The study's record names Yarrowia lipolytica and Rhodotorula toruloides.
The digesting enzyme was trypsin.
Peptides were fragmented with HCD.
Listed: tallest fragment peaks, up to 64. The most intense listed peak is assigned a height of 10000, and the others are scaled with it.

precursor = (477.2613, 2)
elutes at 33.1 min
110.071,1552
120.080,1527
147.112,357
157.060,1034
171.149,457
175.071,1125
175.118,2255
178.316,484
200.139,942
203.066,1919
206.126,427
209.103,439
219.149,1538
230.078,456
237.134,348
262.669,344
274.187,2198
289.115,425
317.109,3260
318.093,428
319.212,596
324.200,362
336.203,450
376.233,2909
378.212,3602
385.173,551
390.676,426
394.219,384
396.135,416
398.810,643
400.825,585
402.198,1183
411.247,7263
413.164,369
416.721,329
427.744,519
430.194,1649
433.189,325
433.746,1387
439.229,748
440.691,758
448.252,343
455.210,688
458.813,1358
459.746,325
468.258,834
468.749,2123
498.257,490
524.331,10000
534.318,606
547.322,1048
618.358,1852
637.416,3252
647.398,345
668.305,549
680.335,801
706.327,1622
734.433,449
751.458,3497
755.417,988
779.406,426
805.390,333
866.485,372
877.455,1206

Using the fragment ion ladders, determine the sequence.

The precursor ion at m/z 477.2613 carries charge 2+, so its neutral mass is 952.508 Da.

Here is the y series, read from the C-terminus and starting from water plus a proton (19.018):
y1 175.118: +156.100 = R
y2 274.187: +99.069 = V
y3 411.247: +137.060 = H
y4 524.331: +113.084 = L/I
y5 637.416: +113.085 = L/I
y6 751.458: +114.042 = N
y7 866.485: +115.027 = D
The whole peptide (MH+) lies 87.03 above the last y ion, matching S

b-ion series, N-terminus onward, starting at 1.007 (a proton):
b2 203.066: +202.059 = a gap that could be A + M, or D + S
b3 317.109: +114.043 = N
b4 430.194: +113.085 = L/I
b6 680.335: +250.141 = a gap that could be H + L/I
b7 779.406: +99.071 = V
Subtracting water and the last b ion from MH+: 156.10 = R

The matched peptide is SDNLLHVR, calculated mass 952.509 Da. Caveat: nothing in these steps tells L from I.

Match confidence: confident, 99%
Fragment assignments: imm(H) 110.071 | a2 175.071 | y1 175.118 | b2 203.066 | int DN 230.078 | int HV 237.134 | y4 2+ 262.669 | y2 274.187 | a3 289.115 | b3 317.109 | y5 2+ 319.212 | y6 2+ 376.233 | y3-NH3 394.219 | a4 402.198 | y3 411.247 | b4-NH3 413.164 | b4 430.194 | y7 2+ 433.746 | parent-H2O 2+ 468.258 | parent-NH3 2+ 468.749 | y4 524.331 | y5 637.416 | b6 680.335 | y6-NH3 734.433 | y6 751.458 | b7 779.406 | y7 866.485